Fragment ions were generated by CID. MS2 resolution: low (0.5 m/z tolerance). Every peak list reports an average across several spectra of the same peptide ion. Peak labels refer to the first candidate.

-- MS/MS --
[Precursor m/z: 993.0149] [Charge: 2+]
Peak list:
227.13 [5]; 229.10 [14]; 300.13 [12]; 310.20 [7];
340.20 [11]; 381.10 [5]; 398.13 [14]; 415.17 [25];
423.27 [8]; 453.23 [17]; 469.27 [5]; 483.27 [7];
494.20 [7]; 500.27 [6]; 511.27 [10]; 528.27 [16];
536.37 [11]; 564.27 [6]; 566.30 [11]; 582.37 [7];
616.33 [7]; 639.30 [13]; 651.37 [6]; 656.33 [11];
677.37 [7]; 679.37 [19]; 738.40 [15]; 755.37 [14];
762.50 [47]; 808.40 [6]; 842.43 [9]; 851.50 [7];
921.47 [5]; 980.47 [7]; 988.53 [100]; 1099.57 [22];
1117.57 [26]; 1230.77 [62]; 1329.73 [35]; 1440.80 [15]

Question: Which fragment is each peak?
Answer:
310.20 y2
423.27 y3
536.37 y4
762.50 y6
988.53 y8
1117.57 y9
1230.77 y10
616.33 y10++
1329.73 y11
229.10 b2
300.13 b3
415.17 b4
528.27 b5
656.33 b6
755.37 b7
1099.57 y9-H2O
1440.80 y12-NH3
398.13 b4-NH3
511.27 b5-NH3
639.30 b6-NH3
738.40 b7-NH3
851.50 b8-NH3
980.47 b9-NH3
500.27 a5

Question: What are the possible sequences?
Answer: NNADLQVLEPEPELLYK, 0.99

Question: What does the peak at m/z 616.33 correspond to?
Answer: At m/z 616.33: y10++, corresponding to the last 10 residues (LEPEPELLYK), charge 2+.